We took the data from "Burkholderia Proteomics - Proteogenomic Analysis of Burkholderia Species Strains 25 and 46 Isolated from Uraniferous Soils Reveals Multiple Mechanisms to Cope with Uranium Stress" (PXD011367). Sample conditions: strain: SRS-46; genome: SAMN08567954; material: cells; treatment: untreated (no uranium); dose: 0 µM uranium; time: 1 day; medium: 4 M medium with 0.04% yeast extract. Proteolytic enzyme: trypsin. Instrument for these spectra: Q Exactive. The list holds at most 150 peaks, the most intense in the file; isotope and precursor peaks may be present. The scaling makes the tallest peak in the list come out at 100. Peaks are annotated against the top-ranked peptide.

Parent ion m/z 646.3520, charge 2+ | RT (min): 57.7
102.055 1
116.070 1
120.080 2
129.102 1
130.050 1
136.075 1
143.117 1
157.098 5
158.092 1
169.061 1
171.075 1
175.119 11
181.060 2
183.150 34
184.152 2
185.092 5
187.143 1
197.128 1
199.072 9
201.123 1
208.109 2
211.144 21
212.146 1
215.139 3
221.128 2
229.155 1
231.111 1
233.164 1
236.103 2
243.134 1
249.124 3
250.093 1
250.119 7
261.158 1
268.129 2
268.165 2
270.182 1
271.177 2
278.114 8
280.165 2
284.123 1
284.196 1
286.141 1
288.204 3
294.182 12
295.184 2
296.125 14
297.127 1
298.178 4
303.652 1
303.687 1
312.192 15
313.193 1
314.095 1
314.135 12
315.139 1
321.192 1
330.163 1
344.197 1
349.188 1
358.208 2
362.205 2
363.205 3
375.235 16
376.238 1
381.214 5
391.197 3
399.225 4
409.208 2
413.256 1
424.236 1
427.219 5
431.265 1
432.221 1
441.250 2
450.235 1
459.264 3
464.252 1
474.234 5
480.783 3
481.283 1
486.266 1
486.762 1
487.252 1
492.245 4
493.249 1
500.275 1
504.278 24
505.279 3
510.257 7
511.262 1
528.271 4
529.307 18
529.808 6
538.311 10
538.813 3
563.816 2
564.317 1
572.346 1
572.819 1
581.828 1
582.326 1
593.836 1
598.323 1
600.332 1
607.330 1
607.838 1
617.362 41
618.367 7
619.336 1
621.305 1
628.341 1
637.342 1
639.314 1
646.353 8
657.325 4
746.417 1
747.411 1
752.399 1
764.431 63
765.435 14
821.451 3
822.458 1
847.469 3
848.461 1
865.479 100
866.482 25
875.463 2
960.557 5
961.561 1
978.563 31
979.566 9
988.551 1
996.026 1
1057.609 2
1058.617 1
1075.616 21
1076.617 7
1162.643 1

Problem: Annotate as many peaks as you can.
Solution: 865.479 (y7); 764.431 (y6); 617.362 (y5); 183.150 (int(PL-CO)); 978.563 (y8); 866.482 (y7 M+1); 504.278 (y4); 211.144 (int(PL)); 1075.616 (y9); 529.307 (y9-H2O 2+); 375.235 (y3); 312.192 (int(PLT)); 296.125 (b3-H2O); 765.435 (y6 M+1); 314.135 (b3); 294.182 (int(PLT-H2O)); 175.119 (y1); 538.311 (y9 2+); 199.072 (b2-H2O); 979.566 (y8 M+1); 646.353 (precursor 2+); 510.257 (b5-H2O); 1076.617 (y9 M+1); 618.367 (y5 M+1); 529.808 (y9-H2O 2+ M+1); 185.092 (int(SP)); 157.098 (int(SP-CO)); 427.219 (b4); 960.557 (y8-H2O); 399.225 (a4); 298.178 (int(SPL)); 528.271 (b5); 657.325 (b6-H2O); 847.469 (y7-H2O); 538.813 (y9 2+ M+1); 505.279 (y4 M+1); 480.783 (y8-H2O 2+); 215.139 (int(LT)); 288.204 (y2); 459.264 (int(PLTF)); 249.124 (int(TF)); 221.128 (int(TF-CO)); 358.208 (y3-NH3); 120.080 (imm(F)); 184.152 (int(PL-CO) M+1); 1057.609 (y9-H2O); 280.165 (int(SPL-H2O)); 362.205 (int(LTF)); 409.208 (b4-H2O); 271.177 (y2-NH3); 295.184 (int(PLT-H2O) M+1); 572.819 (y10-H2O 2+); 376.238 (y3 M+1); 581.828 (y10 2+); 187.143 (int(LT-CO)); 486.266 (y4-H2O); 481.283 (y8-H2O 2+ M+1); 747.411 (y6-NH3); 511.262 (b5-H2O M+1); 286.141 (a3); 1058.617 (y9-H2O M+1); 1162.643 (y10); 313.193 (int(PLT) M+1); 600.332 (y5-NH3); 500.275 (a5); 212.146 (int(PL) M+1); 201.123 (int(SL)); 487.252 (y4-NH3); 231.111 (int(TF-H2O)); 961.561 (y8-H2O M+1); 746.417 (y6-H2O); 261.158 (int(FI)); 424.236 (y7-H2O 2+); 233.164 (int(FI-CO)); 315.139 (b3 M+1); 344.197 (int(LTF-H2O)); 102.055 (a1); 297.127 (b3-H2O M+1); 637.342 (precursor-H2O 2+); 197.128 (int(LT-H2O)); 158.092 (y1-NH3); 582.326 (y10 2+ M+1); 243.134 (int(IE)); 572.346 (int(PLTFI)); 130.050 (b1)

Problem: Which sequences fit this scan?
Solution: {"[+42.0106]-SSPLTFIESLR": 0.99}

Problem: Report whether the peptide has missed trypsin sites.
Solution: No missed sites.

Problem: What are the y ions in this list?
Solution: y1, y2, y3, y4, y5, y6, y7, y8, y9 and y10.

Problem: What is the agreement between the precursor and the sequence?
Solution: Calculation gives m/z 646.3483, hence an error of +5.8 ppm.